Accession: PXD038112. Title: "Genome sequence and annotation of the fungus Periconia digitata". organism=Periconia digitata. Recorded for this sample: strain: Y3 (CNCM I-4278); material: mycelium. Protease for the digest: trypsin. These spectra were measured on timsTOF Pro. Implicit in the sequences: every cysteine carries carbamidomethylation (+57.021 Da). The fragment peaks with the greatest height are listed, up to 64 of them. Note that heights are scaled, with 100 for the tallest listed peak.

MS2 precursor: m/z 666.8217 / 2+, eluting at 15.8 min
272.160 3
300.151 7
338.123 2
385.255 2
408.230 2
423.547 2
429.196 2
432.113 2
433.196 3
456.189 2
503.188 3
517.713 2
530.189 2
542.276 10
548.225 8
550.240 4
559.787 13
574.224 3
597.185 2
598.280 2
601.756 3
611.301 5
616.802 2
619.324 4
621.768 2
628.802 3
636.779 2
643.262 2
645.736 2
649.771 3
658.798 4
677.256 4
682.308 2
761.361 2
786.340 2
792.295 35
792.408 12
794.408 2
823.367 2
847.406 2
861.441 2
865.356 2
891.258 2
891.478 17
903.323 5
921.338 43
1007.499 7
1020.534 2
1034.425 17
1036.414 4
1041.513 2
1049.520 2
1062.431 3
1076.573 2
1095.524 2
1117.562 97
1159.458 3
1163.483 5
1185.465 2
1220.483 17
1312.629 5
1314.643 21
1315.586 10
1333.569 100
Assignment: NTPEVGEAITSSK
Match probability: 0.90
Molecular formula: C55H93N15O23
Monoisotopic mass: 1331.6569 Da
Precursor error: -21.0 ppm
Intensity explained: 24%
Cleavages seen: 5 of 12
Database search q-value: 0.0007
Protein: Succinate-semialdehyde dehydrogenase (PDIGIT_LOCUS9045, A0A9W4UJR0)
Residues: 219-231
Organism: Periconia digitata
Observed mass: 1331.629 Da
Peak assignments:
m/z 598.280: b6
m/z 792.408: y8
m/z 891.478: y9
m/z 1020.534: y10
m/z 1117.562: y11